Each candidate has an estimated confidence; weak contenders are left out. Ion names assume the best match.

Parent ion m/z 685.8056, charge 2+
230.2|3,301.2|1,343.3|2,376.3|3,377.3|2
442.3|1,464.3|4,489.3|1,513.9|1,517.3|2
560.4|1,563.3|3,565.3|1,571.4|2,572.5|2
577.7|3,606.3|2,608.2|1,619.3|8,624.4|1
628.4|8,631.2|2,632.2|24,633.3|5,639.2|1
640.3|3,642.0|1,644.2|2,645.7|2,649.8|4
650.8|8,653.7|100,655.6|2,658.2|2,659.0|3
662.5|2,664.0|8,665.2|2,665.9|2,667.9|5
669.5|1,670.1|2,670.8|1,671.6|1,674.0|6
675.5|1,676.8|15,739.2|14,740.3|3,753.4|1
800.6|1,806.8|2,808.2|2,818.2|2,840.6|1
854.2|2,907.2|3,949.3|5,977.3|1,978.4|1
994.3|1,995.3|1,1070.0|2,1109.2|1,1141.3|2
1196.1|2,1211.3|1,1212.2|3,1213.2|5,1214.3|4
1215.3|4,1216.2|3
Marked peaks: [(632.2, "b4"), (676.8, "p-H2O²⁺"), (739.2, "y5"), (949.3, "b6"), (633.3, "b4 iso1"), (740.3, "y5 iso1"), (818.2, "b5")]
Proposed peptides:
#1 (tmt)-ASEDWMC(cam)SR | 0.99
Modified residues: a TMT 6/10/11-plex tag on the N-terminus and carbamidomethylation on C7; Molecular formula: C53[13C]4H88N15[15N]O19S2; Taxon: Homo sapiens; Neutral mass: 1369.597 Da

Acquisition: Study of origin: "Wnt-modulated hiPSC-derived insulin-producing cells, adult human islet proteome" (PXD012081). The sample was taken from Homo sapiens. The sample: run type: fraction series; material: hiPSC-derived pancreatic endocrine cells and adult pancreatic islets (mixed in TMT pool); extract: basic pH reversed-phase peptide fraction. Protease: trypsin. The peptide ions were fragmented by CID; the mass spectrometer was Orbitrap Fusion. Fragment tolerance: 0.5 m/z.